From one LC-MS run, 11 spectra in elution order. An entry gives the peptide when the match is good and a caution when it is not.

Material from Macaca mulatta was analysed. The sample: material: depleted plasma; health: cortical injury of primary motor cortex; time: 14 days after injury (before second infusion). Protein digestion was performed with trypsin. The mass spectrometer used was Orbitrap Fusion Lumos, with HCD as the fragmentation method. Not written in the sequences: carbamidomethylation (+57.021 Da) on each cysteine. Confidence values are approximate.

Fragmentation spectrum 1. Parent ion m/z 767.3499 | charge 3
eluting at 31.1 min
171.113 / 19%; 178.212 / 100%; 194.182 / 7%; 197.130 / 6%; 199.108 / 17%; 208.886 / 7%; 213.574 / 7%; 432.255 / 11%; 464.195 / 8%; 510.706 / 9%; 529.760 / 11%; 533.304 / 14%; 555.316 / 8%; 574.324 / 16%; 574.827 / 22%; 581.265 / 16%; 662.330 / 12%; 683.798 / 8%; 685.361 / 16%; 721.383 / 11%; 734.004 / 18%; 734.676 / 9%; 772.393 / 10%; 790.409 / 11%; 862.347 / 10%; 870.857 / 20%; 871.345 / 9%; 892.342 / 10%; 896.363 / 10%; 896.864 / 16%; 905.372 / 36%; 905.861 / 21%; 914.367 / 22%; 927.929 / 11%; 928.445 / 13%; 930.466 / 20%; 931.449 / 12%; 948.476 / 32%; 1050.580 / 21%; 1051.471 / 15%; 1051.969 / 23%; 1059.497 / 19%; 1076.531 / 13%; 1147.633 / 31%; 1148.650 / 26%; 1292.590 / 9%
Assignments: [(1050.580, "y9"), (1147.633, "y10"), (574.324, "y10^2+"), (927.929, "y16^2+"), (1051.471, "y18^2+"), (199.108, "b2"), (171.113, "a2"), (574.827, "y10^2+ isotope"), (1051.969, "y18^2+ isotope")]
Proposed peptide: TPSCGDNCNFPPKIAHGHYK
ID confidence: 60%
Next best: something unlisted (prob. 40%)
Neutral mass: 2299.028 Da

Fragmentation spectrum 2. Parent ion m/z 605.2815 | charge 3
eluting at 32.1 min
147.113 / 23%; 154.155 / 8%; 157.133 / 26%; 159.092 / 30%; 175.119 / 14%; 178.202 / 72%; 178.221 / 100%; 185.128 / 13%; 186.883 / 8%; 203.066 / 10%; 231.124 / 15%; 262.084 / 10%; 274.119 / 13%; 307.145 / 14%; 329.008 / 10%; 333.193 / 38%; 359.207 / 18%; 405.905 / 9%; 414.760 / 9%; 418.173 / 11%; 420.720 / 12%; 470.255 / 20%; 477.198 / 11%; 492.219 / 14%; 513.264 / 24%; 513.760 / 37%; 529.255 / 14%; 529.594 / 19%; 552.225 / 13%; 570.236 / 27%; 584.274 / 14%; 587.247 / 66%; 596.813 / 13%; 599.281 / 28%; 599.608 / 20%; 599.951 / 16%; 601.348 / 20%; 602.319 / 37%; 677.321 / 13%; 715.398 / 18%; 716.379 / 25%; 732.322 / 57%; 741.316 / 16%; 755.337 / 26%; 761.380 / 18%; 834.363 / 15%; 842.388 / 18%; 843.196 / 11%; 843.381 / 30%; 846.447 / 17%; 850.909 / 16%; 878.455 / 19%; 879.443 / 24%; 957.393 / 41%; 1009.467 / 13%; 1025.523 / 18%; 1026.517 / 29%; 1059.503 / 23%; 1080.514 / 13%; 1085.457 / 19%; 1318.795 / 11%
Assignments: [(147.113, "y1"), (333.193, "y2"), (470.255, "y3"), (1059.503, "y8"), (529.255, "y13^3+"), (850.909, "y14^2+"), (587.247, "b5"), (755.337, "b7"), (957.393, "b9"), (1085.457, "b10"), (741.316, "b13^2+"), (834.363, "b14^2+"), (420.720, "y6-17^2+"), (842.388, "y14-17^2+"), (732.322, "b13-18^2+"), (599.281, "prec-18^3+"), (599.608, "prec-17^3+"), (159.092, "imm W"), (529.594, "y13^3+ isotope")]
Proposed peptide: [+42.0106]-ADSRDPASDQMKHWK
ID confidence: 99%
Modifications: acetylation on the N-terminus
Calculated monoisotopic mass: 1812.8213 Da
Neutral mass: 1812.823 Da

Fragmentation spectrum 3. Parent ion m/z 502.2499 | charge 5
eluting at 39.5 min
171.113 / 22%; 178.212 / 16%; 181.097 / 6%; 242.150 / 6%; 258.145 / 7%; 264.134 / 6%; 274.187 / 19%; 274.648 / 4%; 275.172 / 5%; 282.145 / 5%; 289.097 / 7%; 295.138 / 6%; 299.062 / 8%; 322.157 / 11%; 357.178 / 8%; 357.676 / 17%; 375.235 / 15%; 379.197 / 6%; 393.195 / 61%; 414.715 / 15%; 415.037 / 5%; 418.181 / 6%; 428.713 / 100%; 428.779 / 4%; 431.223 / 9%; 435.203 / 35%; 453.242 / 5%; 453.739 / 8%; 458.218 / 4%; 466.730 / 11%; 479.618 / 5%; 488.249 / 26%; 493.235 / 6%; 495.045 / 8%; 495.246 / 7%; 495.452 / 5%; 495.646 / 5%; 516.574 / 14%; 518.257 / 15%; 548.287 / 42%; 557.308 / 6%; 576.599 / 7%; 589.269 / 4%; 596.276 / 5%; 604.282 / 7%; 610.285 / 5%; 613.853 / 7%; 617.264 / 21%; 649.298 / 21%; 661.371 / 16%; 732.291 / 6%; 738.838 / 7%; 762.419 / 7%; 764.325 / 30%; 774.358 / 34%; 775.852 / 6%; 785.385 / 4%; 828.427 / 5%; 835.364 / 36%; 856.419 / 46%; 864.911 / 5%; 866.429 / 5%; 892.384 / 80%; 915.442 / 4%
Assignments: [(275.172, "y2"), (435.203, "y3"), (548.287, "y4"), (274.648, "y4^2+"), (661.371, "y5"), (762.419, "y6"), (617.264, "b4"), (738.838, "b12^2+"), (774.358, "b13^2+"), (516.574, "b13^3+"), (258.145, "y2-17"), (418.181, "y3-17"), (589.269, "a4")]
Proposed peptide: YRCHPGYKPTTDAPTTLICQK
ID confidence: 90%
Modifications: only the fixed ones
Calculated monoisotopic mass: 2506.2097 Da
Neutral mass: 2506.213 Da
Apparently also in the isolation window: LGADMEDVR (2+, m/z 503.24): b2 171.113, b3 242.150, y2 274.187, b4 357.178, y4 518.257, y5 649.298, b7 732.291, y6 764.325, y7 835.364, y8 892.384

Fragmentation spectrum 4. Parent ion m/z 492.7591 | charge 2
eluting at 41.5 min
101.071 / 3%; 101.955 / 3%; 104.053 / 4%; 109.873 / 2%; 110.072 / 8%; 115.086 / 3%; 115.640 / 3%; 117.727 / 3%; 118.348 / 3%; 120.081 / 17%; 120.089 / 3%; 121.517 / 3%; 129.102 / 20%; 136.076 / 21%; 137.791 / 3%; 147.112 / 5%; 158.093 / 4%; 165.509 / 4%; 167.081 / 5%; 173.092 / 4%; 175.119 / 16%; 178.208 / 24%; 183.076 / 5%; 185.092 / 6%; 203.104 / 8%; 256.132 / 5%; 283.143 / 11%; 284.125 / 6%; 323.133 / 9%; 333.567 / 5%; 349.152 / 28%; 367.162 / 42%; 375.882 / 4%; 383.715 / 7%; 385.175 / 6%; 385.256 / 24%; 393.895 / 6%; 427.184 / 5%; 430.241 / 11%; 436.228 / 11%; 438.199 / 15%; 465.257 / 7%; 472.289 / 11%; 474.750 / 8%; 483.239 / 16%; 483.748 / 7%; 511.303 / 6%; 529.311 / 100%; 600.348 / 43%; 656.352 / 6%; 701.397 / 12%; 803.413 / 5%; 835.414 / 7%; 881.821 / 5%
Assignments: [(175.119, "y1"), (385.256, "y3"), (472.289, "y4"), (529.311, "y5"), (600.348, "y6"), (701.397, "y7"), (183.076, "b2"), (284.125, "b3"), (385.175, "b4"), (158.093, "y1-17"), (511.303, "y5-18"), (367.162, "b4-18"), (438.199, "b5-18"), (256.132, "a3"), (167.081, "int(SP-18)"), (173.092, "int(AT)"), (185.092, "int(SP)"), (203.104, "int(TT)"), (101.071, "imm Q")]
Proposed peptide: [-17.0265]-QATTAGSPLR
ID confidence: 99%
Modifications: cyclisation to pyroglutamate on the N-terminus
Calculated monoisotopic mass: 983.5036 Da
Neutral mass: 983.504 Da

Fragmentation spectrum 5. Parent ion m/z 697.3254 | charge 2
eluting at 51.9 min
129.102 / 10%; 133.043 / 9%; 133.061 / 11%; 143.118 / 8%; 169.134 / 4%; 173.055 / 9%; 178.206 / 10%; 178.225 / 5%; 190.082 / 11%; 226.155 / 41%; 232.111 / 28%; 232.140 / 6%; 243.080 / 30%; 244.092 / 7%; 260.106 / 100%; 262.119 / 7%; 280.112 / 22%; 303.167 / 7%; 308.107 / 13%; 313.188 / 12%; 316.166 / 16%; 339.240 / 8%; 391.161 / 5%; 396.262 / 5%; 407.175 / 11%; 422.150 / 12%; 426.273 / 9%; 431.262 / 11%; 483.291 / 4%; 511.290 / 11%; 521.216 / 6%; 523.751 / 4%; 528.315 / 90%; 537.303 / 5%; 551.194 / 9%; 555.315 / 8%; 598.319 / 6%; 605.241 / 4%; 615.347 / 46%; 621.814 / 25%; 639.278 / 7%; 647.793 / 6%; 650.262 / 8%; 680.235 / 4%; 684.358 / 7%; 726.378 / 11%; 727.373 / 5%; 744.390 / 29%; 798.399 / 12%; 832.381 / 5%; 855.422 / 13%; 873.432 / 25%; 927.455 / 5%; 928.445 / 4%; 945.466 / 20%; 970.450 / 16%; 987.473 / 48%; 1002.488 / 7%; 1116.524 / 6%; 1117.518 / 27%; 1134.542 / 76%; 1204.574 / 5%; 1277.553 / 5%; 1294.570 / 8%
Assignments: [(133.061, "y1"), (190.082, "y2"), (303.167, "y3"), (431.262, "y4"), (528.315, "y5"), (615.347, "y6"), (744.390, "y7"), (873.432, "y8"), (987.473, "y9"), (1134.542, "y10"), (1294.570, "y11"), (647.793, "y11^2+"), (260.106, "b2"), (407.175, "b3"), (521.216, "b4"), (650.262, "b5"), (1204.574, "b10"), (173.055, "y2-17"), (511.290, "y5-17"), (598.319, "y6-17"), (726.378, "y7-18"), (855.422, "y8-18"), (970.450, "y9-17"), (1116.524, "y10-18"), (1117.518, "y10-17"), (1277.553, "y11-17"), (639.278, "y11-17^2+"), (232.111, "a2"), (226.155, "int(PK)"), (244.092, "int(NE)"), (262.119, "int(FN)"), (280.112, "int(CF-28)"), (308.107, "int(CF)"), (313.188, "int(SPK)"), (339.240, "int(PKI)"), (391.161, "int(FNE)"), (396.262, "int(PKIG)"), (422.150, "int(CFN)"), (426.273, "int(SPKI)"), (551.194, "int(CFNE)"), (133.043, "imm C(cam)")]
Proposed peptide: VCFNEESPKIGN
ID confidence: 99%
Modifications: only the fixed ones
Calculated monoisotopic mass: 1392.6344 Da
Taxon: Macaca mulatta
Neutral mass: 1392.636 Da

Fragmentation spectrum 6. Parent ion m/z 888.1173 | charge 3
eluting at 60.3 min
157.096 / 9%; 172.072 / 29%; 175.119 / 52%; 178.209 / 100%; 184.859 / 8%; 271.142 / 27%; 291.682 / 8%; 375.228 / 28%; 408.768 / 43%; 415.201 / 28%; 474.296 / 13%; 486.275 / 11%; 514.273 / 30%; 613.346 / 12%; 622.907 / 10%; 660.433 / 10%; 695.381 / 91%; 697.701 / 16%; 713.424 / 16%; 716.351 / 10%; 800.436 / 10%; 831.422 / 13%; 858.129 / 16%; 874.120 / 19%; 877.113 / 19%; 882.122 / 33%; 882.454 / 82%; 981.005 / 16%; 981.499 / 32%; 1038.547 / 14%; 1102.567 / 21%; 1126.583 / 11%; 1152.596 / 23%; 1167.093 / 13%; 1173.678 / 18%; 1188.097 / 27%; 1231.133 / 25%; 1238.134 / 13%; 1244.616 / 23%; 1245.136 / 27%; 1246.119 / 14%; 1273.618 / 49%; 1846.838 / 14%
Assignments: [(175.119, "y1"), (660.433, "y5"), (408.768, "y6^2+"), (695.381, "y11^2+"), (1246.119, "y21^2+"), (172.072, "b2"), (271.142, "b3"), (1273.618, "b12"), (1846.838, "b17"), (1188.097, "b21^2+"), (1244.616, "b22^2+"), (981.005, "y16-17^2+"), (1152.596, "y19-17^2+"), (882.122, "prec-18^3+"), (882.454, "prec-17^3+"), (981.499, "y16-17^2+ isotope")]
Proposed peptide: GNVATEISTERDLGQCDRFKPIR
ID confidence: 90%
Modifications: only the fixed ones
Calculated monoisotopic mass: 2661.3293 Da
Neutral mass: 2661.330 Da

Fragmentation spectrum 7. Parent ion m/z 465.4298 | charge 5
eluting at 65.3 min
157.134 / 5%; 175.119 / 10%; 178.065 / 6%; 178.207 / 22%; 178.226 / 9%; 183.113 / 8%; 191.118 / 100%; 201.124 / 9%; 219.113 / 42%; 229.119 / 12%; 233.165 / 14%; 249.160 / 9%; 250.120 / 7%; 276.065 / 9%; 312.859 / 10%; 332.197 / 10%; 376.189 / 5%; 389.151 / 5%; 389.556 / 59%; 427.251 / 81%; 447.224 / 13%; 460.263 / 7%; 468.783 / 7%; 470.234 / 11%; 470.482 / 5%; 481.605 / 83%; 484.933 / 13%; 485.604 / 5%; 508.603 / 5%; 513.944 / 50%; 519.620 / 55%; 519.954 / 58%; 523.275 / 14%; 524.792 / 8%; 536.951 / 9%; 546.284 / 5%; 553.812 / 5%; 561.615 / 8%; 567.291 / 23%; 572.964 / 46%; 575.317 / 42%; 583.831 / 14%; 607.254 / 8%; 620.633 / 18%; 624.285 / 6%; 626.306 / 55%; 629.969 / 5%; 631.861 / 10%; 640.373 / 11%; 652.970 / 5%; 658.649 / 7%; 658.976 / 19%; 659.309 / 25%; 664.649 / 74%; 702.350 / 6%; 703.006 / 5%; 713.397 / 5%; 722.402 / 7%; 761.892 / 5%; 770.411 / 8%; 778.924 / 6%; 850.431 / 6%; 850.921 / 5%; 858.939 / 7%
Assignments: [(175.119, "y1"), (468.783, "y7^2+"), (312.859, "y7^3+"), (583.831, "y9^2+"), (389.556, "y9^3+"), (640.373, "y10^2+"), (427.251, "y10^3+"), (481.605, "y11^3+"), (778.924, "y12^2+"), (519.620, "y12^3+"), (858.939, "y13^2+"), (572.964, "y13^3+"), (626.306, "y14^3+"), (664.649, "y15^3+"), (702.350, "y16^3+"), (219.113, "b2"), (332.197, "b3"), (447.224, "b4"), (607.254, "b5"), (524.792, "y8-17^2+"), (575.317, "y9-17^2+"), (631.861, "y10-17^2+"), (713.397, "y11-17^2+"), (770.411, "y12-17^2+"), (850.431, "y13-17^2+"), (191.118, "a2"), (201.124, "int(LD-28)"), (229.119, "int(LD)"), (276.065, "int(DC)"), (376.189, "int(FLD)"), (389.151, "int(LDC)"), (519.954, "y12^3+ isotope")]
Proposed peptide: AFLDCCNYITELRRQHAR
ID confidence: 99%
Modifications: only the fixed ones
Calculated monoisotopic mass: 2322.1110 Da
Neutral mass: 2322.113 Da

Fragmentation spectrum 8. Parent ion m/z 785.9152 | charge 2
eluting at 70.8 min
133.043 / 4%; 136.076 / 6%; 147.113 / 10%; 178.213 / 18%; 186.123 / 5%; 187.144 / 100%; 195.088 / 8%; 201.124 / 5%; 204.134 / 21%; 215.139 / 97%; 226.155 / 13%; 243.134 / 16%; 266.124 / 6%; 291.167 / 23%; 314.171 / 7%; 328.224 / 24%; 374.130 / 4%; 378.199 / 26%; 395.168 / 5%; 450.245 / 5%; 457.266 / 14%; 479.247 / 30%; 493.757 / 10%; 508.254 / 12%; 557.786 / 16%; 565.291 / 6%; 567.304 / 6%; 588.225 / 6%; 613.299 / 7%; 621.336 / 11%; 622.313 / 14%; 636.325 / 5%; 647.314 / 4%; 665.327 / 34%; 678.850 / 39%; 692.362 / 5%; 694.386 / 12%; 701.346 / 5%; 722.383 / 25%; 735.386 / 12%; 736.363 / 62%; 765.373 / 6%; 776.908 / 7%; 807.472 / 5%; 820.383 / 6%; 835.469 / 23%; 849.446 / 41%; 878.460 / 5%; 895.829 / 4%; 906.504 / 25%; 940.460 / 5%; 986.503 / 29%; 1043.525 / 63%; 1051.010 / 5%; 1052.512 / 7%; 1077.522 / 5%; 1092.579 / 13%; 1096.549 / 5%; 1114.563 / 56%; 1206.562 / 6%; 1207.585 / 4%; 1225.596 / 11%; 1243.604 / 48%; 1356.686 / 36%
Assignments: [(147.113, "y1"), (204.134, "y2"), (291.167, "y3"), (378.199, "y4"), (479.247, "y5"), (665.327, "y6"), (736.363, "y7"), (849.446, "y8"), (986.503, "y9"), (493.757, "y9^2+"), (1043.525, "y10"), (1114.563, "y11"), (557.786, "y11^2+"), (1243.604, "y12"), (622.313, "y12^2+"), (1356.686, "y13"), (678.850, "y13^2+"), (735.386, "y14^2+"), (215.139, "b2"), (328.224, "b3"), (457.266, "b4"), (722.383, "b7"), (835.469, "b8"), (906.504, "b9"), (1092.579, "b10"), (186.123, "y2-18"), (647.314, "y6-18"), (1096.549, "y11-18"), (1225.596, "y12-18"), (613.299, "y12-18^2+"), (187.144, "a2"), (694.386, "a7"), (807.472, "a8"), (776.908, "prec-18^2+"), (195.088, "int(GH)"), (243.134, "int(LE)"), (266.124, "int(AGH)"), (314.171, "int(LEA)"), (395.168, "int(EAGH)")]
Proposed peptide: TLLEAGHIAWTSSGK
ID confidence: 99%
Modifications: none
Calculated monoisotopic mass: 1569.8151 Da
Neutral mass: 1569.816 Da

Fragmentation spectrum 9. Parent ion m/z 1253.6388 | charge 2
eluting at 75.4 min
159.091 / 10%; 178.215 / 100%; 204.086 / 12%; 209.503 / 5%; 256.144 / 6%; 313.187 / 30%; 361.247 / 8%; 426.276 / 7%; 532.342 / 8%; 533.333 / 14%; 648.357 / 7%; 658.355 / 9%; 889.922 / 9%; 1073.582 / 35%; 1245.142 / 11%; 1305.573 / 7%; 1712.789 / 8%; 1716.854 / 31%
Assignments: [(361.247, "y3"), (533.333, "y5"), (648.357, "y6"), (1073.582, "y10"), (1716.854, "y16"), (313.187, "b3"), (426.276, "b4"), (1305.573, "b12"), (658.355, "b6-18"), (1245.142, "prec-17^2+")]
Proposed peptide: AIQLSYNPDESSKPNTIDTATLK
ID confidence: 90%
Modifications: none
Calculated monoisotopic mass: 2505.2599 Da
Neutral mass: 2505.263 Da

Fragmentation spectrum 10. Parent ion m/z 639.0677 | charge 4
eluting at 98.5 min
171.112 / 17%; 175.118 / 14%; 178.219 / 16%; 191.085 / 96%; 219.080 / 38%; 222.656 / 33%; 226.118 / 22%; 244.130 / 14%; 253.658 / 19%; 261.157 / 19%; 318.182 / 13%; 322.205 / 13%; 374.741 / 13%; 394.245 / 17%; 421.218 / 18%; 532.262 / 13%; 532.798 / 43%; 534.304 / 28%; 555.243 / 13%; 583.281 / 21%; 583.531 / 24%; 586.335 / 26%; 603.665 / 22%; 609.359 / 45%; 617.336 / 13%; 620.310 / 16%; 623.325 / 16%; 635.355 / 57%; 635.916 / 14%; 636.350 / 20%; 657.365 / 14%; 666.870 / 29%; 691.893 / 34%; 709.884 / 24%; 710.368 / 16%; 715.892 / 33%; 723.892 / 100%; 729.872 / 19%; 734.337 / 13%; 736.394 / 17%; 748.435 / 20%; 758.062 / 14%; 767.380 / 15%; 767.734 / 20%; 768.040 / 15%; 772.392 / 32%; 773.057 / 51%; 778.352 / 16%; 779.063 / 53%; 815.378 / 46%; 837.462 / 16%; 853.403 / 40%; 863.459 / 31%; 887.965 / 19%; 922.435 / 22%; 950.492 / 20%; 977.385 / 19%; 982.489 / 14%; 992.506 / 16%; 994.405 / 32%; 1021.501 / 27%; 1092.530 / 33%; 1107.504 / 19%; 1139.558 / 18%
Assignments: [(261.157, "y2"), (609.359, "y11^2+"), (666.870, "y12^2+"), (723.892, "y13^2+"), (837.462, "y15^2+"), (887.965, "y16^2+"), (779.063, "y21^3+"), (219.080, "b2"), (994.405, "b9"), (244.130, "y2-17"), (691.893, "y13-64^2+"), (977.385, "b9-17"), (191.085, "a2")]
Proposed peptide: SMEDKGMTNINDGLLRGISM[+15.9949]LNK
ID confidence: 90%
Modifications: oxidation on M20
Calculated monoisotopic mass: 2552.2397 Da
Neutral mass: 2552.242 Da

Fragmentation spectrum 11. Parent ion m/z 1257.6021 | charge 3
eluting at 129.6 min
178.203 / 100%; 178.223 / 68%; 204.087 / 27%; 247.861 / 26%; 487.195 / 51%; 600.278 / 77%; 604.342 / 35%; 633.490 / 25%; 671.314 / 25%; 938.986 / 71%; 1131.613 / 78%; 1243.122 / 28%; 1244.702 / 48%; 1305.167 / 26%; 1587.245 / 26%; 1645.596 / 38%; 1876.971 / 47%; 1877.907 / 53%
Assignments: [(604.342, "y5"), (1131.613, "y10"), (1244.702, "y11"), (1876.971, "y16"), (938.986, "y16^2+"), (487.195, "b5"), (600.278, "b6"), (671.314, "b7")]
Proposed peptide: [-17.0265]-QGFGNIATNTDGKNYCGLPGEYWLGNDKISQLTR
ID confidence: 60%
Next best: something unlisted (prob. 40%)
Neutral mass: 3769.784 Da